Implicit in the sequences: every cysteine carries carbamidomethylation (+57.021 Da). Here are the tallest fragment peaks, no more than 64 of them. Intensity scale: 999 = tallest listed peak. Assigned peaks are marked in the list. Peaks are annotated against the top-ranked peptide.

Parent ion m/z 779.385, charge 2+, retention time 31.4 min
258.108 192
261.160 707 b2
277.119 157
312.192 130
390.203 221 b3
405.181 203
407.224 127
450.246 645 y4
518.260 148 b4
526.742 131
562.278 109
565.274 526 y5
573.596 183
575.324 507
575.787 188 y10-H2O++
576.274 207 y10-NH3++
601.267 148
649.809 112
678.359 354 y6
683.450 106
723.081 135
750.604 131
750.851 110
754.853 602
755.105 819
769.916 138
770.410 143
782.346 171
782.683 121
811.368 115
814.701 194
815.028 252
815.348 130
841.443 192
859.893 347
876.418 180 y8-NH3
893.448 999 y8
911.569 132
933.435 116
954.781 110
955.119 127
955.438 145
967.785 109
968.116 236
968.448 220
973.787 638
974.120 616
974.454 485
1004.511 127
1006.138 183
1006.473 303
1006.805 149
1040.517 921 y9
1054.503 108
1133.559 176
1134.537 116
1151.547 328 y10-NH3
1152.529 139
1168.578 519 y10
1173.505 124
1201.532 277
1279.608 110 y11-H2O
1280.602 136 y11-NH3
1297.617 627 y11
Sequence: LFEQFNTIDGFAR
ID confidence: near certain
Chemical formula: C72H104N18O21
Theoretical neutral mass: 1556.7623 Da
Share of listed intensity explained: 40%
Protein match: Peptidase, M4 (Thermolysin) family (MXAN_2754, Q1D8Q2)
Position in protein: 235-247
Species: Myxococcus xanthus
Observed mass: 1556.755 Da
Order not fixed by the main ion series: L1-F2, N6-T7, G10-R13

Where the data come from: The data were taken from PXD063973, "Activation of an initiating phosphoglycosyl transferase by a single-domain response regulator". Species: Myxococcus xanthus DK 1622. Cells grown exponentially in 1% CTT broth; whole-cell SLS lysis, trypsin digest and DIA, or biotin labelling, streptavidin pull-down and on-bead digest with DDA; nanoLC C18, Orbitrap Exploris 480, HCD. Sample conditions: strain: DK1622 background; material: cells. The proteins underwent trypsin digestion. MS/MS on Orbitrap Exploris 480, fragmentation by HCD.